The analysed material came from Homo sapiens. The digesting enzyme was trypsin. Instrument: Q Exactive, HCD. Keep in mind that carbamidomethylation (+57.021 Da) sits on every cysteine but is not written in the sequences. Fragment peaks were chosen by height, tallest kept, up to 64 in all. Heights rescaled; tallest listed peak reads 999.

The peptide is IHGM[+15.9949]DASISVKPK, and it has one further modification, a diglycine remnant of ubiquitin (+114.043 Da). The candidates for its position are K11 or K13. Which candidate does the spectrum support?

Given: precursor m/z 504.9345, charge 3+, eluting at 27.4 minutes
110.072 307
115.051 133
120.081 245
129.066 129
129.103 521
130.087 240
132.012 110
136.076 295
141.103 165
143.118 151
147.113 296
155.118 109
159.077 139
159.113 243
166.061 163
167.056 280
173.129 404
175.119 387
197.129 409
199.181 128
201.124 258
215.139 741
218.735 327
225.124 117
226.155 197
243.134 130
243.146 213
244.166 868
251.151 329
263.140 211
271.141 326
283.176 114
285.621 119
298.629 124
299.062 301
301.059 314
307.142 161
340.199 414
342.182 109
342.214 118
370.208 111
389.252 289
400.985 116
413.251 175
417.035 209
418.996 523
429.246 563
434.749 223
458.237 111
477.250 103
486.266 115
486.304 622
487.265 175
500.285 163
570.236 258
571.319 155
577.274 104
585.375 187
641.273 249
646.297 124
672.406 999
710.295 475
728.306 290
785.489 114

The signal assigned to y1 at 147.113 and y2 at 244.166 is compatible with K11 and not with K13. The modification is located at K11, i.e. IHGM[+15.9949]DASISVK[+114.0429]PK.

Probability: 99%
Peaks accounted for: 672.406 y5; 244.166 y2; 486.304 y3; 429.246 internal SVK[+114.0429]; 129.103 y1-H2O; 710.295 b7-H2O; 251.151 b2; 110.072 imm H; 147.113 y1; 728.306 b7; 570.236 b5; 641.273 b6; 130.087 y1-NH3; 226.155 y2-H2O; 585.375 y4; 285.621 b5^2; 785.489 y6; 577.274 b6-CH4SO